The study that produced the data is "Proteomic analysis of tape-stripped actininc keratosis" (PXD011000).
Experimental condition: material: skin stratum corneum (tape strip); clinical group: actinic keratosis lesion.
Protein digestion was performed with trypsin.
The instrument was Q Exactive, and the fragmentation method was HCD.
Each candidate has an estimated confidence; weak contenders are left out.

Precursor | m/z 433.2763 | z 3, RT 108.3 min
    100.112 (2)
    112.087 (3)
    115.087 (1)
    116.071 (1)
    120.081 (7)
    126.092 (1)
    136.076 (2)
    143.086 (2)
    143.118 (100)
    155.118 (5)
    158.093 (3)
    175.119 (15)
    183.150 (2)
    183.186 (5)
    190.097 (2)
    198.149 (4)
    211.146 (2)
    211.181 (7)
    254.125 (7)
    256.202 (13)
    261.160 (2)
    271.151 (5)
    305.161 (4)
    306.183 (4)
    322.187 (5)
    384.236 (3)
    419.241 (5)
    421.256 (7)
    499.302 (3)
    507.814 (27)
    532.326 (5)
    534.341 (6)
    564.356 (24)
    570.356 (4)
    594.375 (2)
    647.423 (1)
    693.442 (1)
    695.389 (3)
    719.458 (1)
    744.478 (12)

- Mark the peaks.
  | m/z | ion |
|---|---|
| 175.119 | y1 |
| 322.187 | y2 |
| 421.256 | y3 |
| 534.341 | y4 |
| 647.423 | y5 |
| 744.478 | y6 |
| 507.814 | y8^2+ |
| 564.356 | y9^2+ |
| 158.093 | y1-17 |
| 305.161 | y2-17 |
| 499.302 | y8-17^2+ |
| 143.118 | a1 |
| 256.202 | a2 |
| 183.150 | PI-28 internal |
| 211.146 | PI internal |
| 271.151 | NR internal |
| 384.236 | INR internal |
| 112.087 | immonium R-17 |
| 120.081 | immonium F |

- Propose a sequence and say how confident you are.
    (cam)-LINRPIIVFR	90%

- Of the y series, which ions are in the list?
  y1, y2, y3, y4, y5, y6, y8 and y9.